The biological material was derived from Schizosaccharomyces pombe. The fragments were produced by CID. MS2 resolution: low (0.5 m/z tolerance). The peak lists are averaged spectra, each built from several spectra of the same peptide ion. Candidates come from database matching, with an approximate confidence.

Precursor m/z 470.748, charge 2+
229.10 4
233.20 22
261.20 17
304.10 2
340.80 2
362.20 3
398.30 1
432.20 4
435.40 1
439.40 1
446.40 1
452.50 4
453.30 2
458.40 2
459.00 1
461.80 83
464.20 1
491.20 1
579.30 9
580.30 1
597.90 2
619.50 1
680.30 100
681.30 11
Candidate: FITFQER, good, 95%
Molecular formula: C44H65N11O12; Matched intensity: 91%; Bonds covered: 4 of 6; Protein: Pre-mRNA-splicing factor 18 (prp18, O94406); Position in protein: 327-333; Species: Schizosaccharomyces pombe; Stretches of unproven order: F1-I2, E6-R7
Peak identities: 304.10 is y2 | 432.20 is y3 | 579.30 is y4 | 680.30 is y5 | 261.20 is b2 | 362.20 is b3 | 233.20 is a2 | 461.80 is parent-18^2 | 580.30 is y4+i | 681.30 is y5+i